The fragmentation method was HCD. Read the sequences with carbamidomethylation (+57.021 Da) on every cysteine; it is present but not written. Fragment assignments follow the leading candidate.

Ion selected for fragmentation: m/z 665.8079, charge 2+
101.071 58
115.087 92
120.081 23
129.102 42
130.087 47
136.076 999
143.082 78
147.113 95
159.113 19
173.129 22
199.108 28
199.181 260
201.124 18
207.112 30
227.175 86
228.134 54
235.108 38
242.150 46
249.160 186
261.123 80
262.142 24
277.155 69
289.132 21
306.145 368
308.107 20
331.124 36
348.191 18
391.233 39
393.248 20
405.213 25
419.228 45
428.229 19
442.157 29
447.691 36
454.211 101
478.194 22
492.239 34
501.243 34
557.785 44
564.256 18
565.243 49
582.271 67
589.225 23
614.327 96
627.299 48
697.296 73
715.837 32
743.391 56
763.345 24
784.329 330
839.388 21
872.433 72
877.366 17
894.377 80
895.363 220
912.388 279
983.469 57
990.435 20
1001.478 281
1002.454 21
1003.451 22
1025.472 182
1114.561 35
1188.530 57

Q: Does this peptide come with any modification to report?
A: No, none.

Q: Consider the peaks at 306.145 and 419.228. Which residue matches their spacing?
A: The two peaks differ by 113.083; this matches leucine or isoleucine (L/I), residue mass 113.084.

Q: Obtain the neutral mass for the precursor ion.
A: The value is 1329.601 Da, the product of (m/z − 1.00728) and 2.

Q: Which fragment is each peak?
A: y1+ +K 147.113, y3+ +FC 454.211, y4+ +Q 582.271, y5+ +D 697.296, y6+ +S 784.329, y7+ +Q 912.388, y8+ +L 1025.472, y9+ +Y 1188.530, b2+ +AA 143.082, b3+ +Y 306.145, b4+ +L 419.228, y1-H2O+ 129.102, y1-NH3+ 130.087, y2-H2O+ 289.132, y4-H2O+ 564.256, y4-NH3+ 565.243, y7-H2O+ 894.377, y7-NH3+ 895.363, y7-H2O++ 447.691, a2+ 115.087, a4+ 391.233, int. AY-CO 207.112, int. AY 235.108, int. LQ 242.150, int. YL-CO 249.160, int. YL 277.155, int. FC 308.107, int. QSD 331.124, int. AYL 348.191, int. YLQ 405.213, int. SDQF 478.194, immonium Q 101.071, immonium F 120.081, immonium Y 136.076

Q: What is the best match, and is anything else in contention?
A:
* AAYLQSDQFCK (near certain)

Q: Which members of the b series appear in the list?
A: b2, b3 and b4.

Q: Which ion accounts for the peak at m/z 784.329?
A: m/z 784.329: y6+, the last 6 residues (SDQFCK), charge 1+.

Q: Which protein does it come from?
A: Glutathione S-transferase Mu 3 (GSTM3, P21266), residues 199 to 209.

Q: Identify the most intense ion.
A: m/z 136.076: immonium Y, the immonium ion of tyrosine.